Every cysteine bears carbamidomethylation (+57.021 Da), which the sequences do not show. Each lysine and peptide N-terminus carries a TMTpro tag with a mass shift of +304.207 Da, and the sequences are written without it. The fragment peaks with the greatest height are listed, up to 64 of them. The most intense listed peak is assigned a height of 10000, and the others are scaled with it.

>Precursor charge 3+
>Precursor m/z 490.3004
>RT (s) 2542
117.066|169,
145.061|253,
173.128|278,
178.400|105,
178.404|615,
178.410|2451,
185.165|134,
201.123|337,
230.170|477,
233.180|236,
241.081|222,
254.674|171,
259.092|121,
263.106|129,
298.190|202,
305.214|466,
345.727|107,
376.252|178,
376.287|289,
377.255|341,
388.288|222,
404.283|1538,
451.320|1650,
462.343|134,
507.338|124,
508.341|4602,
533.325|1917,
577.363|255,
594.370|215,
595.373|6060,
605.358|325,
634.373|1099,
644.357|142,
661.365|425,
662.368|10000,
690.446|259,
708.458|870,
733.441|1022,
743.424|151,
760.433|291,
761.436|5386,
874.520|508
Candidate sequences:
1) VEEVLSGK (confidence 0.99)
Theoretical neutral mass: 1467.8794 Da
Mass error: -0.0 ppm
Intensity explained: 86%
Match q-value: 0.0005
Protein: Fatty acyl-CoA reductase 1 (FAR1, Q8WVX9)
Species: Homo sapiens
Order not fixed by the main ion series: none
Interpreted peaks:
b3: 662.37
y3: 595.37
b4: 761.44
y2: 508.34
b2: 533.33
y1: 451.32
b1: 404.28
a3: 634.37
a4: 733.44
y4: 708.46
b5: 874.52
whole tag: 305.21
int LS: 201.12
a1: 376.29
int LS-CO: 173.13
y4-H2O: 690.45
y3-H2O: 577.36
int SG: 145.06
int EE-H2O: 241.08
y3++: 298.19
y2++: 254.67
int SG-CO: 117.07
b4-H2O: 743.42
b3-H2O: 644.36
int EE: 259.09
y4-H2O++: 345.73

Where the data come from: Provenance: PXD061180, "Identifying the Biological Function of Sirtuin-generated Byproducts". Sample origin: Homo sapiens. The sample: strain: HCT116; material: cell lysate; extract: soluble fraction after 48-58 °C heat gradient; multiplexed treatments: water control, O-acetyl-ADP-ribose, ADP-ribose, nicotinamide, NAD, AMP (1 mM each). The proteins were cleaved with trypsin. The spectra come from Orbitrap Fusion Lumos, and fragmentation was by HCD.